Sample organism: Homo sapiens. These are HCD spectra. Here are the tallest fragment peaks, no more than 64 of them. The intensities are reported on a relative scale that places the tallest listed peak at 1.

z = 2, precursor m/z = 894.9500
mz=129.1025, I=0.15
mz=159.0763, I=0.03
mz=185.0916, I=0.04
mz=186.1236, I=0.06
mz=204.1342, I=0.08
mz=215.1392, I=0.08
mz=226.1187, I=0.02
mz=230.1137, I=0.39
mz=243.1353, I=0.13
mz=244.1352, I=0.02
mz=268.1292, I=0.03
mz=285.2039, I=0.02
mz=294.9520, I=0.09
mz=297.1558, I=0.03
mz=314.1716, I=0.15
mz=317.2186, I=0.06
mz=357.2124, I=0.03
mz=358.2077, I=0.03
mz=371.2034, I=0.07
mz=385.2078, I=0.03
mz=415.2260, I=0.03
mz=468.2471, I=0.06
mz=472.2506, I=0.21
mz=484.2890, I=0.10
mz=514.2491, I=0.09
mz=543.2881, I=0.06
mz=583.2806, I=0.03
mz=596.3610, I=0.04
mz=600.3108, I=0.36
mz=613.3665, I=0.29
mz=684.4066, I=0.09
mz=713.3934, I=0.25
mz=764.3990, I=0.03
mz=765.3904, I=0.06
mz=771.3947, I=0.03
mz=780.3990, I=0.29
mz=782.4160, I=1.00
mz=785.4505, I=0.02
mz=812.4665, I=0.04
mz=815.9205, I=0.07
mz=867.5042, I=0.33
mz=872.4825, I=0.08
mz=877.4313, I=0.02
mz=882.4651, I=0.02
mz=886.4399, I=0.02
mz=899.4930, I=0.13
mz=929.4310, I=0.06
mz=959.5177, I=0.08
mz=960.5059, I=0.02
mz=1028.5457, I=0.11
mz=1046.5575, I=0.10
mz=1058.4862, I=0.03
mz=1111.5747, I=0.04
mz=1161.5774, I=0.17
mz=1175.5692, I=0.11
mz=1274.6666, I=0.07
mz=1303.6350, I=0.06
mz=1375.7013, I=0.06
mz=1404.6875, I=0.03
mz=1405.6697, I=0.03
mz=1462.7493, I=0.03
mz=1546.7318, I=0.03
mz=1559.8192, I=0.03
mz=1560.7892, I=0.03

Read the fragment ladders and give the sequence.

The uncharged mass of the precursor at m/z 894.9500 (2+) is 1787.885 Da.

y ions read from the C-terminal end; the starting point is water plus a proton (19.018):
y2 230.1137: +211.0959 = a gap (could be N + P, in either order)
y3 358.2077: +128.0940 = K
y4 415.2260: +57.0183 = G
y5 472.2506: +57.0246 = G
y6 543.2881: +71.0375 = A
y7 600.3108: +57.0227 = G
y8 713.3934: +113.0826 = L/I
y9 812.4665: +99.0731 = V
y10 899.4930: +87.0265 = S
y11 1028.5457: +129.0527 = E
y12 1175.5692: +147.0235 = M(+15.99)
y13 1303.6350: +128.0658 = Q
y14 1404.6875: +101.0525 = T
What remains between the final y ion and the whole peptide (MH+)? 384.21 = a stretch of undetermined residues

b-ion series, N-terminus onward, starting at 1.007 (a proton):
b2 243.1353: +242.1280 = a gap (could be E + L/I, or K + N, in either order)
b3 314.1716: +71.0363 = A
b4 385.2078: +71.0362 = A

These steps get as far as [242.1280 Da]AATQM[+15.9949]ESVLGAGGK[211.0959 Da], leaving the gaps open. L = Leu or Ile.

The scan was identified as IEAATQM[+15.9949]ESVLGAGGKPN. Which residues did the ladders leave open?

IE weighs 242.127, for the gap of 242.1280.
PN weighs 211.096, for the gap of 211.0959.
Whole peptide: calculated 1787.872 Da, measured 1787.885.

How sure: near certain, 99%
What each peak is: internal GK at 186.1236, a2 at 215.1392, y2 at 230.1137, b2 at 243.1353, b3 at 314.1716, a4 at 357.2124, y3 at 358.2077, b4 at 385.2078, y4 at 415.2260, b5-H2O at 468.2471, y5 at 472.2506, y6 at 543.2881, y7-NH3 at 583.2806, y7 at 600.3108, y8 at 713.3934, b16-H2O(2+) at 771.3947, b16(2+) at 780.3990, y9 at 812.4665, y10-NH3 at 882.4651, prec-NH3(2+) at 886.4399, y10 at 899.4930, y11 at 1028.5457, b10-H2O at 1058.4862, y12-CH4SO at 1111.5747, y12 at 1175.5692, y13 at 1303.6350, y14 at 1404.6875, y16 at 1546.7318